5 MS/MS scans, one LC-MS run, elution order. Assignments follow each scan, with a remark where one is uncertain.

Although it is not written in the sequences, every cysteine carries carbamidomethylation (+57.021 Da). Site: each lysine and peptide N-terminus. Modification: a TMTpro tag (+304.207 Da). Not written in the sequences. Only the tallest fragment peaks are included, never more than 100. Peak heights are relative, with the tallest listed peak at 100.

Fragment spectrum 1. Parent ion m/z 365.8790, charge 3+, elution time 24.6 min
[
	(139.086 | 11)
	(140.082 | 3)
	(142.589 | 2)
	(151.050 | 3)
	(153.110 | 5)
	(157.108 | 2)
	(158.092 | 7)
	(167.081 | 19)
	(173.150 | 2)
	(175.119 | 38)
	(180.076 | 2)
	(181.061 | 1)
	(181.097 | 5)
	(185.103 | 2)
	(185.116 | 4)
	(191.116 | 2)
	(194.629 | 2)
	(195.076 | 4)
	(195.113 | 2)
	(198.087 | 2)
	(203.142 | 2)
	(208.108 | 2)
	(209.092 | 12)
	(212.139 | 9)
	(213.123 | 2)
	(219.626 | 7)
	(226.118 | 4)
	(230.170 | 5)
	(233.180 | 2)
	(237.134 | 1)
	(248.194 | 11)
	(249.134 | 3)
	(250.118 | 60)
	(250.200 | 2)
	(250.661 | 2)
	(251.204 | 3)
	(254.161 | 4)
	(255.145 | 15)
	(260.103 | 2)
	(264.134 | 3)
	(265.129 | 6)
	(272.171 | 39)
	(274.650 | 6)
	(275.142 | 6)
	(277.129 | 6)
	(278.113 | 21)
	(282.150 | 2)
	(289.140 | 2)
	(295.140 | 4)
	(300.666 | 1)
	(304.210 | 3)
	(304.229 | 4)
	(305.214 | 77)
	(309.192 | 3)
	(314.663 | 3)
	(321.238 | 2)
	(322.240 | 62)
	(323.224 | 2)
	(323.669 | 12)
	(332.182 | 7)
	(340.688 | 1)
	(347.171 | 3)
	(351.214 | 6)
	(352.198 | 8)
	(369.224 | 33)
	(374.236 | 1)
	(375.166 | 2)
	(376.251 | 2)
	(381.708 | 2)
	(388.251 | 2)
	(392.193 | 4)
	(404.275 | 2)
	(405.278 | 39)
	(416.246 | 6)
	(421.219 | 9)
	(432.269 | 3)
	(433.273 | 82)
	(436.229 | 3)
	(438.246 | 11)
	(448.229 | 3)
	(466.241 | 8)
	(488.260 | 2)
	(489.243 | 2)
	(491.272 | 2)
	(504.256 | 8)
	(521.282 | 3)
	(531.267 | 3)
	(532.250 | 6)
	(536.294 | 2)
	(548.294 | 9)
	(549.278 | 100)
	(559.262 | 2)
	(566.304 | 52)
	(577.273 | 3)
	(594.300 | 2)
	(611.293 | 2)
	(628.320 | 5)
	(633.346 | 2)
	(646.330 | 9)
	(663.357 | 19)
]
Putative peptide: QPQS(-h2o)PPR
P(correct): 90%
Other contenders: nothing close
From protein: Pericentrin (PCNT, O95613)
Residues: 3239-3245
Neutral mass: 1094.615 Da
What each peak is:
  175.119 y1+
  272.171 y2+
  369.224 y3+
  185.116 y3++
  438.246 y4+
  219.626 y4++
  566.304 y5+
  663.357 y6+
  332.182 y6++
  433.273 b1+
  157.108 y1-H2O+
  158.092 y1-NH3+
  254.161 y2-H2O+
  255.145 y2-NH3+
  351.214 y3-H2O+
  352.198 y3-NH3+
  421.219 y4-NH3+
  548.294 y5-H2O+
  549.278 y5-NH3+
  274.650 y5-H2O++
  275.142 y5-NH3++
  646.330 y6-NH3+
  323.669 y6-NH3++
  405.278 a1+
  139.086 int(S(-h2o)P-CO)
  167.081 int(S(-h2o)P)
  180.076 int(QS(-h2o)-H2O)
  195.113 int(PP)
  198.087 int(QS(-h2o))
  226.118 int(PQ)
  264.134 int(S(-h2o)PP)
  277.129 int(PQS(-h2o)-H2O)
  295.140 int(PQS(-h2o))
  392.193 int(PQS(-h2o)P)
  489.243 int(PQS(-h2o)PP)
  305.214 cleaved tag

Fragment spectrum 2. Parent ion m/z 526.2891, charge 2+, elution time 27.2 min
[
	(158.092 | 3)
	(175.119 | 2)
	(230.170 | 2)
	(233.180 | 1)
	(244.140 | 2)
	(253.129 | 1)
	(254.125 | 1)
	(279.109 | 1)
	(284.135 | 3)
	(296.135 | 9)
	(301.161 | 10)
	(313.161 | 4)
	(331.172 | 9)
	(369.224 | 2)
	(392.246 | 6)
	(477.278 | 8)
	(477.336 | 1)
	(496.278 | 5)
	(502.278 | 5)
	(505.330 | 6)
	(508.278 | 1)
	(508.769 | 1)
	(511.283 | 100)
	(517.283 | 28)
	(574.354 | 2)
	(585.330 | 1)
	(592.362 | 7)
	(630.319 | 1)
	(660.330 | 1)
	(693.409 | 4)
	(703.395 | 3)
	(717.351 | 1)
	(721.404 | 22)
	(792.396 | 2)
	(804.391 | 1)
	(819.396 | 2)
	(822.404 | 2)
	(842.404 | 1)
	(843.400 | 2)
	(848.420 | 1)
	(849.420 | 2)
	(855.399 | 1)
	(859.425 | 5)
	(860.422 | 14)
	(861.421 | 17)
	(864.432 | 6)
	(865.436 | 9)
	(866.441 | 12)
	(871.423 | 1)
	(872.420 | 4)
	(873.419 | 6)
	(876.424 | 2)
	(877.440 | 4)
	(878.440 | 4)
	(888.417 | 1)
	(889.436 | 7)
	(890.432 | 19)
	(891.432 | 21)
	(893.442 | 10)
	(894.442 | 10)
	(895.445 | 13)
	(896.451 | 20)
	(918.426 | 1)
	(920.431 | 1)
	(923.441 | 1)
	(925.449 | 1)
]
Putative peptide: SISESS(-h2o)R
P(correct): 80%
Other contenders: SISES(-h2o)SR, 10%
Neutral mass: 1050.564 Da
What each peak is (best match):
  175.119 y1+
  244.140 y2+
  331.172 y3+
  660.330 y6+
  392.246 b1+
  505.330 b2+
  592.362 b3+
  721.404 b4+
  158.092 y1-NH3+
  313.161 y3-H2O+
  574.354 b3-H2O+
  703.395 b4-H2O+
  477.336 a2+
  693.409 a4+
  517.283 parent-H2O++

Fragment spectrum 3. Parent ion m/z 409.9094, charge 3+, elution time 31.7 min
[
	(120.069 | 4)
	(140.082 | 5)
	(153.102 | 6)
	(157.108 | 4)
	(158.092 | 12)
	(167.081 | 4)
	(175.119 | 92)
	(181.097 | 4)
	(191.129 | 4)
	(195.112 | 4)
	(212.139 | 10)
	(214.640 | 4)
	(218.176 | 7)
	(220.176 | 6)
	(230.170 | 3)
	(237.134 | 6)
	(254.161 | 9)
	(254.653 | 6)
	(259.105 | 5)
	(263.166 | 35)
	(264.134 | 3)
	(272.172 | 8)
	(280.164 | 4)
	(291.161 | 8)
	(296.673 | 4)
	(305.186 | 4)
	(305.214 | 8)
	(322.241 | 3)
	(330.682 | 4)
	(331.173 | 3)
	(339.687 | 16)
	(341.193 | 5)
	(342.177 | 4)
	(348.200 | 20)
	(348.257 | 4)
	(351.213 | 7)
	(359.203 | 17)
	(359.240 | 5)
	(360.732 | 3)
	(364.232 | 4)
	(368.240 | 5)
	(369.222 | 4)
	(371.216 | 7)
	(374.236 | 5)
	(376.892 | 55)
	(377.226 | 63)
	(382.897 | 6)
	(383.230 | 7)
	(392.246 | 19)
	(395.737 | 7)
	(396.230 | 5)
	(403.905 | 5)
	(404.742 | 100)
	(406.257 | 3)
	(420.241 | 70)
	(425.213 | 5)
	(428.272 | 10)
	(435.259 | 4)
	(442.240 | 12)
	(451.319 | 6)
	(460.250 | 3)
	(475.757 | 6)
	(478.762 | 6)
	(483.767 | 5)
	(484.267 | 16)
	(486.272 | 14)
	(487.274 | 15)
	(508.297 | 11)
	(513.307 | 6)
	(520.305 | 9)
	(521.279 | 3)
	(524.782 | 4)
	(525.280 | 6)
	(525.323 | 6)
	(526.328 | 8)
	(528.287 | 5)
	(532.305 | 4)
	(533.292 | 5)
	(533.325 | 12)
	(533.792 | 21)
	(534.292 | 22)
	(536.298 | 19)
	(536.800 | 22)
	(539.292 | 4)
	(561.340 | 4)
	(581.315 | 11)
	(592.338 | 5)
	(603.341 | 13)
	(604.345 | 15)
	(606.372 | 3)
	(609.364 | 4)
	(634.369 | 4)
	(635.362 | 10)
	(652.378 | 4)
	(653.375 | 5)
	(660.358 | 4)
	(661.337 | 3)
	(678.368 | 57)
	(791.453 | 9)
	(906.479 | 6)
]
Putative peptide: DIPRT(-h2o)PSR
P(correct): 90%
Other contenders: nothing close
From protein: Serine/arginine repetitive matrix protein 2 (SRRM2, Q9UQ35)
Residues: 1468-1475
Neutral mass: 1226.706 Da
What each peak is:
  175.119 y1+
  359.203 y3+
  442.240 y4+
  348.200 y6++
  404.742 y7++
  420.241 b1+
  533.325 b2+
  435.259 b5++
  157.108 y1-H2O+
  158.092 y1-NH3+
  341.193 y3-H2O+
  342.177 y3-NH3+
  425.213 y4-NH3+
  581.315 y5-NH3+
  291.161 y5-NH3++
  678.368 y6-NH3+
  339.687 y6-NH3++
  791.453 y7-NH3+
  395.737 y7-H2O++
  396.230 y7-NH3++
  392.246 a1+
  403.905 parent-H2O+++
  153.102 int(T(-h2o)P-CO)
  181.097 int(T(-h2o)P)
  254.161 int(PR)
  521.279 int(PRT(-h2o)PS)
  305.214 cleaved tag

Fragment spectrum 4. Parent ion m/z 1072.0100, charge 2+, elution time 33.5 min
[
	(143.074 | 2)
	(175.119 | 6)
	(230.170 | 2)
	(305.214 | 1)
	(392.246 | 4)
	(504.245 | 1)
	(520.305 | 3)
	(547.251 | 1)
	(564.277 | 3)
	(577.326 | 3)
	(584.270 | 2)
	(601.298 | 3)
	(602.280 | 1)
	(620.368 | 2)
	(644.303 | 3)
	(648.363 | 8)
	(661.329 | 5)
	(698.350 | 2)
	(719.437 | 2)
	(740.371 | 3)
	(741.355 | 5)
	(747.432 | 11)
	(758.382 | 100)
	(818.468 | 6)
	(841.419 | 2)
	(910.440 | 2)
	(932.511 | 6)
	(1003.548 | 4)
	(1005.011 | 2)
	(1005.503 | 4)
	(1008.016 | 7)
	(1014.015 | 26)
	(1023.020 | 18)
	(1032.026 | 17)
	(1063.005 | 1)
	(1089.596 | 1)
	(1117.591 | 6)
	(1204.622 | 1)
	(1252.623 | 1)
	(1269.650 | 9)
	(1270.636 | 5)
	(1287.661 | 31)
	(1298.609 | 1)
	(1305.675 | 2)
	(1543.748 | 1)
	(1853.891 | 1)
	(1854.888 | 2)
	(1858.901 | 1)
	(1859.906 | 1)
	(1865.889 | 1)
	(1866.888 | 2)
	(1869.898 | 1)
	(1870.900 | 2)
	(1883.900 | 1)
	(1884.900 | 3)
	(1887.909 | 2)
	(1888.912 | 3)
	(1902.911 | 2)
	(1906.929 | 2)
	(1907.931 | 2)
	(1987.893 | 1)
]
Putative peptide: SQGAVANANST(ph)PPPYER
P(correct): 99%
Other contenders: nothing close
From protein: RNA-binding protein 14 (RBM14, Q96PK6)
Residues: 562-578
Neutral mass: 2142.005 Da
What each peak is:
  175.119 y1+
  564.277 y4+
  661.329 y5+
  758.382 y6+
  392.246 b1+
  520.305 b2+
  577.326 b3+
  648.363 b4+
  747.432 b5+
  818.468 b6+
  932.511 b7+
  1003.548 b8+
  1117.591 b9+
  1204.622 b10+
  547.251 y4-NH3+
  644.303 y5-NH3+
  740.371 y6-H2O+
  741.355 y6-NH3+
  841.419 y7-H3PO4+
  1298.609 y12-H3PO4+
  1287.661 b11-H3PO4+
  620.368 a4+
  719.437 a5+
  1089.596 a9+
  1023.020 parent-H3PO4++
  1063.005 parent-H2O++
  584.270 int(PPPYE)
  305.214 cleaved tag

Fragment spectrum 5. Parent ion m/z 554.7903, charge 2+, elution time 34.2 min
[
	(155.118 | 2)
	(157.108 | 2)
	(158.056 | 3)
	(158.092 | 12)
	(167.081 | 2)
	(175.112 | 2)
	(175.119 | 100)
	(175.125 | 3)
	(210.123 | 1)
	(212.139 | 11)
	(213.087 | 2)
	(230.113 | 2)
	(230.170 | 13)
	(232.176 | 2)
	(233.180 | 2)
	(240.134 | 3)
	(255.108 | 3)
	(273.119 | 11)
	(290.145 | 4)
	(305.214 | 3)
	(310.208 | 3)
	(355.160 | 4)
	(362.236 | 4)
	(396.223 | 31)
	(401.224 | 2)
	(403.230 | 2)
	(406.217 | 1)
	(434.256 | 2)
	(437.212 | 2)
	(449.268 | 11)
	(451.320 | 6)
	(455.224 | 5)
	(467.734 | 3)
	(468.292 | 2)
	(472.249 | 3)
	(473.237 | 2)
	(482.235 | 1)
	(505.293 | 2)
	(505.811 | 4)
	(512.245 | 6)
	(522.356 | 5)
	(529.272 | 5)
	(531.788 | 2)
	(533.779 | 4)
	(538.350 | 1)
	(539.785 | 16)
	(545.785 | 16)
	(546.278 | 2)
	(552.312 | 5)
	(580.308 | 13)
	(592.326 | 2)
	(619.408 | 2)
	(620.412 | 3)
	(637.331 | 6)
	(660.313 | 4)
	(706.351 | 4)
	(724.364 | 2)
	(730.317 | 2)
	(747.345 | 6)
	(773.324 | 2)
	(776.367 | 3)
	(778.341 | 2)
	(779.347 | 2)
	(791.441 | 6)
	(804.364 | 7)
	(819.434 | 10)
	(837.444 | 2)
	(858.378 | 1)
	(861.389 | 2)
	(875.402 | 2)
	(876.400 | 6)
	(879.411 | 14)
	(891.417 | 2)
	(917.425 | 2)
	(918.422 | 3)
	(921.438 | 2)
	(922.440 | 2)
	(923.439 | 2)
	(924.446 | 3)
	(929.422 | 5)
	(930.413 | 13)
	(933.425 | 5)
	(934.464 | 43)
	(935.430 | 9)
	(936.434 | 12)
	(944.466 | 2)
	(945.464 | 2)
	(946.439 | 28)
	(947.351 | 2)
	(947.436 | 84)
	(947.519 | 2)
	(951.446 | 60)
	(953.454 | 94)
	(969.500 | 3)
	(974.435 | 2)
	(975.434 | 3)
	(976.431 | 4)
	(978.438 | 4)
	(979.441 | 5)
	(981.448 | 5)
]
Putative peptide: GSMGS(-h2o)LDR
P(correct): 85%
Other contenders: other, 15%
From protein: Splicing regulator ARVCF (ARVCF, O00192)
Residues: 331-338
Neutral mass: 1107.566 Da
What each peak is:
  175.119 y1+
  290.145 y2+
  403.230 y3+
  472.249 y4+
  529.272 y5+
  660.313 y6+
  747.345 y7+
  362.236 b1+
  449.268 b2+
  580.308 b3+
  637.331 b4+
  706.351 b5+
  819.434 b6+
  934.464 b7+
  157.108 y1-H2O+
  158.092 y1-NH3+
  273.119 y2-NH3+
  455.224 y4-NH3+
  512.245 y5-NH3+
  730.317 y7-NH3+
  552.312 a3+
  791.441 a6+
  545.785 parent-H2O++
  546.278 parent-NH3++
  240.134 int(GS(-h2o)L)
  355.160 int(GS(-h2o)LD)
  305.214 cleaved tag

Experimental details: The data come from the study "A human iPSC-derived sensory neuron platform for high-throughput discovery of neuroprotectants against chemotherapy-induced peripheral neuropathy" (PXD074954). Organism(s): Homo sapiens. The peptides come from proteins digested with trypsin. Fragmentation was carried out by HCD, with Orbitrap Ascend as the instrument.